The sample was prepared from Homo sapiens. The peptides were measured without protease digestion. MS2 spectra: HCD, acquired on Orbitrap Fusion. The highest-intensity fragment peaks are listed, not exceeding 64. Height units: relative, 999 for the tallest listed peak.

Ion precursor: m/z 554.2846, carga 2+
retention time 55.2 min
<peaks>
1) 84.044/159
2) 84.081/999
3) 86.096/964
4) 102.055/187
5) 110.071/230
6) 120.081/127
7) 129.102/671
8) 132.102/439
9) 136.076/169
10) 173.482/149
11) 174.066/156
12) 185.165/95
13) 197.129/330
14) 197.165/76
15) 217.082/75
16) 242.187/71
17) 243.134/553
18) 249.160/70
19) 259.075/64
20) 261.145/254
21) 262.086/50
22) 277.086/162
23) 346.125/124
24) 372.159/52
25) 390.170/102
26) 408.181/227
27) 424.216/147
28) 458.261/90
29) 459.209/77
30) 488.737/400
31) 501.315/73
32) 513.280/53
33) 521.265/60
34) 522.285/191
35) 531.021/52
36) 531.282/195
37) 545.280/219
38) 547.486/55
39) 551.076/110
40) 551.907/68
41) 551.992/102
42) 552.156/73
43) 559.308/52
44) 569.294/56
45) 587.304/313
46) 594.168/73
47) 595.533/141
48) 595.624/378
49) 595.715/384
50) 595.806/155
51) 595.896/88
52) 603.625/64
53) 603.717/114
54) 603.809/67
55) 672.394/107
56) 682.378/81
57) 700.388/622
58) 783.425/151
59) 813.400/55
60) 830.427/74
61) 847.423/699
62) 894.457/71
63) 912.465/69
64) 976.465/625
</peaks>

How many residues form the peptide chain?
Residues: 9.

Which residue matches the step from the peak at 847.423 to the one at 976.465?
Delta = 129.042; match: glutamate (E) (residue mass 129.043).

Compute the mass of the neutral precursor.
1106.555 Da, which is the difference m/z − 1.00728 multiplied by 2.

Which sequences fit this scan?
KLSEEIM[Oxidation]EI (prob. 95%)

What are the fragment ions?
K-NH3 immonium at 84.081 | L/I immonium at 86.096 | b7 at 847.423 | b8 at 976.465 | b6 at 700.388 | y2-H2O at 243.134 | y1 at 132.102 | b8^2+ at 488.737 | b5 at 587.304 | y2 at 261.145 | y3 at 408.181 | p-H2O^2+ at 545.280 | p-CH4SO^2+ at 522.285 | E immonium at 102.055 | internal M[Oxidation]E at 277.086 | E-H2O immonium at 84.044 | b7-CH4SO at 783.425 | b7^2+ at 424.216 | internal SEE at 346.125 | a6 at 672.394 | y3-H2O at 390.170 | b4 at 458.261 | b6-H2O at 682.378 | internal LSEE at 459.209 | internal SE at 217.082 | b2 at 242.187 | b8-CH4SO at 912.465 | internal M[Oxidation]E-H2O at 259.075 | y4 at 521.265 | b5-H2O at 569.294 | a5 at 559.308

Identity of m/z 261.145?
m/z: 261.145 | Ion: y2 | Description: the last 2 residues (EI), charge 1+

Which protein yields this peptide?
Centromere protein R (ITGB3BP, Q13352), residues 95 to 103.

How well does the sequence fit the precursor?
Calculated m/z 554.2837 implies an error of +1.6 ppm.